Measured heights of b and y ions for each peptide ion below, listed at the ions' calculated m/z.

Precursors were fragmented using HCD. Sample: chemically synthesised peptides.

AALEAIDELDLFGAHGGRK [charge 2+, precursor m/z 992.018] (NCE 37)
pic 942.53 / 100 <y_9>
pic 1414.71 / 65 <y_13>
pic 256.17 / 63 <b_3>
pic 682.37 / 58 <y_7>
pic 385.21 / 57 <b_4>
pic 1057.55 / 55 <y_10>
pic 829.44 / 53 <y_8>
pic 456.25 / 49 <b_5>
pic 417.26 / 38 <y_4>
pic 1170.64 / 37 <y_11>
pic 554.32 / 37 <y_5>
pic 1299.68 / 35 <y_12>
pic 1527.79 / 26 <y_14>
pic 143.08 / 23 <b_2>
pic 625.35 / 21 <y_6>
pic 1598.83 / 20 <y_15>
pic 926.48 / 12 <b_9>
pic 812.40 / 12 <b_16^2+>
pic 684.36 / 11 <b_7>
pic 813.40 / 11 <b_8>
pic 1727.87 / 8 <y_16>
pic 360.24 / 7 <y_3>
pic 1301.66 / 6 <b_12>
pic 1154.59 / 6 <b_11>
pic 147.11 / 6 <y_1>
pic 569.33 / 5 <b_6>
pic 707.86 / 4 <y_13^2+>

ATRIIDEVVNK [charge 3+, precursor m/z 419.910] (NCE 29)
pic 360.22 / 100 <y_3>
pic 261.16 / 91 <y_2>
pic 799.43 / 86 <b_7>
pic 670.39 / 79 <b_6>
pic 442.28 / 77 <b_4>
pic 703.36 / 62 <y_6>
pic 459.29 / 58 <y_4>
pic 147.11 / 44 <y_1>
pic 329.19 / 43 <b_3>
pic 593.84 / 40 <y_10^2+>
pic 588.34 / 34 <y_5>
pic 555.36 / 34 <b_5>
pic 543.32 / 19 <y_9^2+>
pic 335.70 / 11 <b_6^2+>
pic 898.50 / 9 <b_8>
pic 230.15 / 7 <y_4^2+>
pic 173.09 / 5 <b_2>
pic 221.64 / 5 <b_4^2+>
pic 400.22 / 5 <b_7^2+>
pic 816.45 / 4 <y_7>
pic 165.10 / 2 <b_3^2+>

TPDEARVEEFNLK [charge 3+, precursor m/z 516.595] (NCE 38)
pic 675.34 / 100 <y_11^2+>
pic 147.11 / 75 <y_1>
pic 260.20 / 38 <y_2>
pic 617.82 / 37 <y_10^2+>
pic 553.30 / 27 <y_9^2+>
pic 723.86 / 23 <y_12^2+>
pic 199.11 / 14 <b_2>
pic 374.24 / 13 <y_3>
pic 521.31 / 11 <y_4>
pic 514.24 / 7 <b_9^2+>
pic 650.35 / 7 <y_5>
pic 314.13 / 5 <b_3>
pic 449.72 / 4 <b_8^2+>
pic 779.39 / 4 <y_6>
pic 1027.47 / 4 <b_9>
pic 878.46 / 4 <y_7>
pic 898.43 / 4 <b_8>
pic 701.34 / 3 <b_12^2+>
pic 385.20 / 2 <b_7^2+>
pic 517.79 / 2 <y_8^2+>
pic 769.38 / 2 <b_7>
pic 1174.54 / 2 <b_10>
pic 443.18 / 1 <b_4>
pic 1288.58 / 1 <b_11>
pic 670.32 / 1 <b_6>
pic 1349.67 / 1 <y_11>
pic 261.16 / 1 <y_4^2+>
pic 1234.64 / 1 <y_10>
pic 335.66 / 1 <b_6^2+>
pic 587.77 / 1 <b_10^2+>

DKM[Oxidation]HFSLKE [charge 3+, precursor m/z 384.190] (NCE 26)
pic 148.06 / 100 <y_1>
pic 476.27 / 77 <y_4>
pic 528.22 / 49 <b_4>
pic 276.16 / 48 <y_2>
pic 454.22 / 40 <y_7^2+>
pic 623.34 / 37 <y_5>
pic 264.62 / 36 <b_4^2+>
pic 312.17 / 35 <y_5^2+>
pic 389.24 / 26 <y_3>
pic 502.26 / 19 <b_8^2+>
pic 381.67 / 19 <b_6^2+>
pic 338.15 / 17 <b_5^2+>
pic 380.70 / 15 <y_6^2+>
pic 438.21 / 12 <b_7^2+>
pic 518.27 / 11 <y_8^2+>
pic 244.13 / 10 <b_2>
pic 875.41 / 10 <b_7>
pic 760.40 / 7 <y_6>
pic 762.32 / 7 <b_6>
pic 675.29 / 4 <b_5>
pic 391.16 / 4 <b_3>

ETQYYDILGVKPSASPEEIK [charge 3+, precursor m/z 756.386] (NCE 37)
pic 957.49 / 100 <y_9>
pic 615.33 / 47 <y_5>
pic 147.11 / 29 <y_1>
pic 260.20 / 27 <y_2>
pic 1085.58 / 23 <y_10>
pic 1241.67 / 20 <y_12>
pic 702.37 / 15 <y_6>
pic 860.44 / 13 <y_8>
pic 543.30 / 11 <y_10^2+>
pic 773.40 / 10 <y_7>
pic 677.88 / 8 <y_13^2+>
pic 873.47 / 8 <y_16^2+>
pic 359.16 / 8 <b_3>
pic 389.24 / 7 <y_3>
pic 1354.76 / 7 <y_13>
pic 791.94 / 7 <y_15^2+>
pic 479.25 / 5 <y_9^2+>
pic 231.10 / 5 <b_2>
pic 734.42 / 5 <y_14^2+>
pic 1184.65 / 4 <y_11>
pic 783.40 / 4 <b_14^2+>
pic 621.34 / 3 <y_12^2+>
pic 955.00 / 3 <y_17^2+>
pic 522.22 / 2 <b_4>
pic 518.28 / 2 <y_4>
pic 1467.84 / 1 <y_14>
pic 1582.87 / 1 <y_15>